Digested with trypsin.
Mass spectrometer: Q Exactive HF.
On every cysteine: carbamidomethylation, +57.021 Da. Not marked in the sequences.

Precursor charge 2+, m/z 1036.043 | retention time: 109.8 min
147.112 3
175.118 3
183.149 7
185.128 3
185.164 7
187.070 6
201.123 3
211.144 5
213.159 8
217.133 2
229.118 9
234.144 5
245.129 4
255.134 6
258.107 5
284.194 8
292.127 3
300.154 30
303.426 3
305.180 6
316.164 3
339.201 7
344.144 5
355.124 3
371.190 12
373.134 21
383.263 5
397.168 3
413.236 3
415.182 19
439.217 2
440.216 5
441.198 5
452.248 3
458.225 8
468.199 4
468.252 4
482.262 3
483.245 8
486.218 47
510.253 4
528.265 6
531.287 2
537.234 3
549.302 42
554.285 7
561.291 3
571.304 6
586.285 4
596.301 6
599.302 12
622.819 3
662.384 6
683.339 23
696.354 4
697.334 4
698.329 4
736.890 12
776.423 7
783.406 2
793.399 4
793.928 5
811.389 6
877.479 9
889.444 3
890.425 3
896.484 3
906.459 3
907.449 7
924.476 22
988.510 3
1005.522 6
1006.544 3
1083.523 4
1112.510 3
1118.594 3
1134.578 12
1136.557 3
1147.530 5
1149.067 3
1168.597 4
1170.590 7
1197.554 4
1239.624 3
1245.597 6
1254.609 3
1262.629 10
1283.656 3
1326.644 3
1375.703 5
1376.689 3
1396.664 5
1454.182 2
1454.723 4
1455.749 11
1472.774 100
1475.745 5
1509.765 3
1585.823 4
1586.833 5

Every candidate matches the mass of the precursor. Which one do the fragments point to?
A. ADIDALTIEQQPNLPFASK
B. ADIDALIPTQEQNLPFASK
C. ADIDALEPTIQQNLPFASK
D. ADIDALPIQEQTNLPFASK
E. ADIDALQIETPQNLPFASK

Choice D (ADIDALPIQEQTNLPFASK). Matched fragment ions of the b and y series: 14 for A, 15 for B, 14 for C, 20 for D and 14 for E.

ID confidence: 99%
Matched peaks: y1 (147.112), internal LP-28 (183.149), internal AL (185.128), b2 (187.070), internal DI-28 (201.123), internal LP (211.144), internal PF-28 (217.133), internal DI (229.118), y2 (234.144), internal PF (245.129), internal QE (258.107), b3 (300.154), y3 (305.180), internal PFA (316.164), internal PIQ (339.201), internal DID (344.144), internal IQE (371.190), b4-18 (397.168), internal IDAL (413.236), b4 (415.182), y4 (452.248), a5 (458.225), b5 (486.218), y5-18 (531.287), y5 (549.302), a6 (571.304), internal PIQEQ (596.301), b6 (599.302), y11-18^2+ (622.819), y6 (662.384), b7 (696.354), y13^2+ (736.890), y7 (776.423), y8 (877.479), y9-17 (988.510), y9 (1005.522), y10 (1134.578), y11-17 (1245.597), y11 (1262.629), y12 (1375.703), y13-17 (1455.749), y13 (1472.774)